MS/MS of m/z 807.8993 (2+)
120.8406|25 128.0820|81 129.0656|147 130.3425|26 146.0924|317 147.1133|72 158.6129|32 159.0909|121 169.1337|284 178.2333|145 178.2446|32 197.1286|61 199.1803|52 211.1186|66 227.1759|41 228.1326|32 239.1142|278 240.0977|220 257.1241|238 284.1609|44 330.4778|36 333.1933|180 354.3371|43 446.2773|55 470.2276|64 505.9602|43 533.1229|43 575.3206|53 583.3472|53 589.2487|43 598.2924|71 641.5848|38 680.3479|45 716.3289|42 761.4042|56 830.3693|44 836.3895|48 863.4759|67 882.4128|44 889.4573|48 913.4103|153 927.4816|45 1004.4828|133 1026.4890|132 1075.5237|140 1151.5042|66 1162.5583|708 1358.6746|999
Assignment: QQPVSADQWELWK (0.99)
PTMs: none; Formula: C74H107N19O22; Monoisotopic mass: 1613.7838 Da; Mass error: +0.1 ppm; Explained intensity: 67%; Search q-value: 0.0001; Taxon: Trichoplusia ni; Measured neutral mass: 1613.784 Da; Residues the ladder does not order: P3-V4
Ion assignments:
- 147.1133: y1
- 333.1933: y2
- 446.2773: y3
- 575.3206: y4
- 761.4042: y5
- 889.4573: y6
- 1004.4828: y7
- 1075.5237: y8
- 1162.5583: y9
- 1358.6746: y11
- 257.1241: b2
- 239.1142: b2-H2O
- 240.0977: b2-NH3
- 836.3895: b8-H2O
- 1151.5042: b10-H2O
- 169.1337: int(PV-CO)
- 197.1286: int(PV)
- 284.1609: int(PVS)
- 470.2276: int(PVSAD)
- 159.0909: imm W

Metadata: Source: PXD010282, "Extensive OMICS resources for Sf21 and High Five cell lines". The study covers Spodoptera frugiperda and Trichoplusia ni. Experimental condition: strain: High Five; material: cells; extract: tryptic peptides, high pH reversed-phase prefractionated; method: MaxQuant Andromeda peak list, HCD FTMS. The sample was digested using trypsin. Fragment peaks have been charge-reduced to 1+ wherever their charge could be determined.